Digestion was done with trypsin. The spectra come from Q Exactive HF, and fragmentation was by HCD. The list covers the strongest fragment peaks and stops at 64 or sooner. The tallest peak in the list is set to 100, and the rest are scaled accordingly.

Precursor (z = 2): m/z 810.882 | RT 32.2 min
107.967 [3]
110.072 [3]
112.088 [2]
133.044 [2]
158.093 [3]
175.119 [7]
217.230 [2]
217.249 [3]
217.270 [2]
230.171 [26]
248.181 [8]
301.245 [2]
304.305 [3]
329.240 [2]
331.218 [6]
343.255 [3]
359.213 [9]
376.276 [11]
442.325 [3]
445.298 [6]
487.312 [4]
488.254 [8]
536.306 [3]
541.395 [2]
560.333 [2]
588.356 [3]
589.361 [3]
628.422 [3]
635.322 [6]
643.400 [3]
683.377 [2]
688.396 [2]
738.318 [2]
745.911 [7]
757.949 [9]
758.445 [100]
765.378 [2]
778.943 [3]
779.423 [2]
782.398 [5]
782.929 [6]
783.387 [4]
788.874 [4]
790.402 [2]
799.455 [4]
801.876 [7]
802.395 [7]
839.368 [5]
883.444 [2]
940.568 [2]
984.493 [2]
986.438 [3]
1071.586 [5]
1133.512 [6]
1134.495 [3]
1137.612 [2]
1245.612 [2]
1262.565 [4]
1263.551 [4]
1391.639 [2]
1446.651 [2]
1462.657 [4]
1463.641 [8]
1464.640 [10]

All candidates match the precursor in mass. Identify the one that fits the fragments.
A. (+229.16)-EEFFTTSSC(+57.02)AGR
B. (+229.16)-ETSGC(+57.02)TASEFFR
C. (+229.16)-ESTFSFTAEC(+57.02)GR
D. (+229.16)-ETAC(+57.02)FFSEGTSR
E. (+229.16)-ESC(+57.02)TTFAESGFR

Choice A, (+229.16)-EEFFTTSSC(+57.02)AGR. Matching b and y ions: 13 for A, 4 for B, 4 for C, 4 for D and 4 for E.

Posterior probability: 0.99
Assigned peaks: imm. R-NH3 = 112.09, imm. C(cam) = 133.04, y1-NH3 = 158.09, y1 = 175.12, intact tag = 230.17, a1 = 331.22, b1 = 359.21, b2 = 488.25, b3 = 635.32, y7 = 738.32, b4 = 782.40, precursor-H2O++ = 801.88, y8 = 839.37, b5 = 883.44, b6 = 984.49, y9 = 986.44, y10 = 1133.51, y11 = 1262.57, b11 = 1446.65